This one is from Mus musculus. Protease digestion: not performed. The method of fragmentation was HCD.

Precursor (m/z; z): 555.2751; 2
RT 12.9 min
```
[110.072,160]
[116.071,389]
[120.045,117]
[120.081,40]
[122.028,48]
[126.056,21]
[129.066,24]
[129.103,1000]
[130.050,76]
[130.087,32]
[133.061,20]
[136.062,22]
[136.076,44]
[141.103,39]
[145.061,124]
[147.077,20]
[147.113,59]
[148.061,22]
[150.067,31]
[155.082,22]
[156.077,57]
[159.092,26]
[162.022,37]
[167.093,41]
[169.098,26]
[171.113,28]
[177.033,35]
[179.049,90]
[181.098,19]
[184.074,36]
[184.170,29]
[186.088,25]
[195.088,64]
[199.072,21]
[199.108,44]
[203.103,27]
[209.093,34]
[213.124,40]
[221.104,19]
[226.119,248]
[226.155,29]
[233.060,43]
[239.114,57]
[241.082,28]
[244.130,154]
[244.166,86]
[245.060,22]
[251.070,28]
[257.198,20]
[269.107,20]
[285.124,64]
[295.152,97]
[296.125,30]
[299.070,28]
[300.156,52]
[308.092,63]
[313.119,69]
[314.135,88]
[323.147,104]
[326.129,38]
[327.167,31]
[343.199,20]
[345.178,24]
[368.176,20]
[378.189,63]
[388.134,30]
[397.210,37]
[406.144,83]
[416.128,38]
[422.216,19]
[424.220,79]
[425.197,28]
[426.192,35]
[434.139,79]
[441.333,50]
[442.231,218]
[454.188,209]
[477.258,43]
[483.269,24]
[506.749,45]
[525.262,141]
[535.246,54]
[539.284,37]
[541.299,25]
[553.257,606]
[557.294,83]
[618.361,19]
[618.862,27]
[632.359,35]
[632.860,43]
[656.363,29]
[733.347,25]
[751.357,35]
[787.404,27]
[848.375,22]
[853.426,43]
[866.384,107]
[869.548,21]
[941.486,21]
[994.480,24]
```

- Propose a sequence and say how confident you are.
  GAGHMVPTDKP
Estimated probability: 99%
Other possibilities: -

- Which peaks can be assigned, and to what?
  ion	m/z
Imm-H	110.07
y(1)	116.07
b(2)	129.07
b(3)	186.09
y(2)-H2O	226.16
y(2)	244.17
a(4)	295.15
PTD-H2O internal	296.13
PTD internal	314.14
b(4)	323.15
GHM internal	326.13
TDK-H2O internal	327.17
TDK internal	345.18
HMV internal	368.18
GHMV internal	425.20
a(5)	426.19
y(4)-H2O	442.23
b(5)	454.19
a(6)	525.26
b(6)-H2O	535.25
y(5)-H2O	539.28
b(6)	553.26
y(5)	557.29
y(6)	656.36
b(8)-H2O	733.35
b(8)	751.36
y(7)	787.40
b(9)-H2O	848.38
b(9)	866.38
b(10)	994.48